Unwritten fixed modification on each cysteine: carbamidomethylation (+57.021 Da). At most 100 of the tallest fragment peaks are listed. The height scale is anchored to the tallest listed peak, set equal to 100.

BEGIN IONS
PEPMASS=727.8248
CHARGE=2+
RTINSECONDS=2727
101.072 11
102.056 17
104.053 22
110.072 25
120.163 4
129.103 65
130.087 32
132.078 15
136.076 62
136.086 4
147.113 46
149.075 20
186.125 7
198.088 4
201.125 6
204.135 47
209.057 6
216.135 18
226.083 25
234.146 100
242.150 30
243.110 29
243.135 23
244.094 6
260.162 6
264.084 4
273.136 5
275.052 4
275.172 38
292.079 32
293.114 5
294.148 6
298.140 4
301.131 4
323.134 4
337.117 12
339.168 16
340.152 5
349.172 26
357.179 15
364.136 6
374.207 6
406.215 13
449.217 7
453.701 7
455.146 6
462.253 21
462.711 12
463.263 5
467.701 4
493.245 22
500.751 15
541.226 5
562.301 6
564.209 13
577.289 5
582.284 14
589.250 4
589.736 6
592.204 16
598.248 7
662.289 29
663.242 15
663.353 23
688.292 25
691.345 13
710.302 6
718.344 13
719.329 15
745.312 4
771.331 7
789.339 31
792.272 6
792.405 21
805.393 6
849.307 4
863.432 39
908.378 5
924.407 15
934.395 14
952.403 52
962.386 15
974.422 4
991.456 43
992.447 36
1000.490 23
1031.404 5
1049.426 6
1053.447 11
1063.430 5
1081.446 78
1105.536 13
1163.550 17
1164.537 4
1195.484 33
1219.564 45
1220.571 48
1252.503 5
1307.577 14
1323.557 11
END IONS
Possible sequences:
* MCYHAEGISMAGK (90%)
Modified residues: only the fixed ones; Precursor error: +13.6 ppm; Explained intensity: 40%; From protein: Cysteine and glycine-rich protein (muscle Lim 1.2, I2G9D7); Protein positions: 15-27; Taxon: Nematostella vectensis; Order not fixed by the main ion series: none
Matched peaks:
- 102.056: imm(E)
- 104.053: imm(M)
- 110.072: imm(H)
- 129.103: y1-H2O
- 130.087: y1-NH3
- 136.076: imm(Y)
- 147.113: y1
- 186.125: y2-H2O
- 204.135: y2
- 264.084: a2
- 275.172: y3
- 292.079: b2
- 406.215: y4
- 455.146: b3
- 493.245: y5
- 500.751: y10++
- 564.209: a4
- 582.284: y11++
- 592.204: b4
- 662.289: y12++
- 663.242: b5
- 663.353: y7
- 792.272: b6
- 792.405: y8
- 849.307: b7
- 863.432: y9
- 934.395: a8
- 962.386: b8
- 1000.490: y10
- 1031.404: b9-H2O
- 1049.426: b9
- 1163.550: y11

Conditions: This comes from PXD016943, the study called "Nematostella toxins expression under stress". In terms of species, the sample is from Nematostella vectensis. The study asks how abiotic stress affects venom (toxin) production in the sea anemone Nematostella vectensis from populations along a latitudinal cline. For proteomics, female polyps from a Massachusetts and a North Carolina population were exposed to a combined stress (heat, salinity, UV) or kept at control conditions, and their proteomes were compared by label-free quantification, with control and stress samples run in pairs and technical triplicates. Three female polyps per tube frozen in liquid nitrogen, lysed in 8 M urea/400 mM ammonium bicarbonate, centrifuged, BCA assay; 10 µg protein analysed by LC-MS/MS on Q Exactive Plus, label-free quantification, technical triplicates. The sample: material: whole polyps (3 females pooled); strain: North Carolina population; treatment: control (20 °C, normal conditions). The peptides come from proteins digested with trypsin. Peptide fragmentation: HCD.